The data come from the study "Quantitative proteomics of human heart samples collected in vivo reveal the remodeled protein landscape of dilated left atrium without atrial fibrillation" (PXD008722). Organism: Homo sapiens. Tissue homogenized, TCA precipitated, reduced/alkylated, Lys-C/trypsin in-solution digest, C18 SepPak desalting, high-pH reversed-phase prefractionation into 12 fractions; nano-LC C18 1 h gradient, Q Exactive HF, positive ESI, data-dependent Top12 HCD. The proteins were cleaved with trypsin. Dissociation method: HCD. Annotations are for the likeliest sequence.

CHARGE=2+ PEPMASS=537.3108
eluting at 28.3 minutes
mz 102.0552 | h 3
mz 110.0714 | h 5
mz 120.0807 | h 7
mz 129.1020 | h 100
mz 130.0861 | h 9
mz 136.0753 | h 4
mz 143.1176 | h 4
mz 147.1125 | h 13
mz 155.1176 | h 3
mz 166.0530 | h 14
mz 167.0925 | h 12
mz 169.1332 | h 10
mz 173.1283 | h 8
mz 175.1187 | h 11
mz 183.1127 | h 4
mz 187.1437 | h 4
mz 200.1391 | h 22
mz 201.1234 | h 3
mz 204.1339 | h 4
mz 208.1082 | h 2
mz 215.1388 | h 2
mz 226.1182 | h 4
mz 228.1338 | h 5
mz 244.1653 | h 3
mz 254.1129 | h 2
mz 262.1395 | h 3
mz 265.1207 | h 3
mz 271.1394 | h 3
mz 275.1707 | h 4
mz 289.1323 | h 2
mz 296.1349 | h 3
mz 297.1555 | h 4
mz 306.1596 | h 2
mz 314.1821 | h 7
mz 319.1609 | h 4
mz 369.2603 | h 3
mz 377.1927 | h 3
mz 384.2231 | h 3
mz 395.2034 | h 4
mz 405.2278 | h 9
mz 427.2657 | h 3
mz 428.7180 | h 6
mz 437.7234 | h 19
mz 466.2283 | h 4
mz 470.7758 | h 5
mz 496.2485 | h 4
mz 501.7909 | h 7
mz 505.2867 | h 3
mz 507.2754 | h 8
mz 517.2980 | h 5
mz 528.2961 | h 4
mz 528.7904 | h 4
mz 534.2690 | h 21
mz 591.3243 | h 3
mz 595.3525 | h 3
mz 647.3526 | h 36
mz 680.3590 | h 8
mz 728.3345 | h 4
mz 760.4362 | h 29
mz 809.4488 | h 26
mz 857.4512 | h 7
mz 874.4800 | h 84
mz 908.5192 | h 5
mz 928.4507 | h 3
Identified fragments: 175.12 y1 +R, 306.16 y2 +M, 405.23 y3 +V, 534.27 y4 +E, 647.35 y5 +I, 760.44 y6 +L, 874.48 y7 +N, 501.79 y8++ +K, 200.14 b2 +AK, 314.18 b3 +N, 427.27 b4 +L, 289.13 y2-NH3, 857.45 y7-NH3, 183.11 b2-NH3, 297.16 b3-NH3, 228.13 NL internal, 102.06 E immonium
Peptide: AKNLIEVMR - 99%
PTMs: none
Precursor mass error: +0.7 ppm
Bonds covered: 8 of 8
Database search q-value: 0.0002
Source protein: Sorting and assembly machinery component 50 homolog (SAMM50, Q9Y512)
Position in protein: 73-81
Species: Homo sapiens
Order not shown by the fragments: none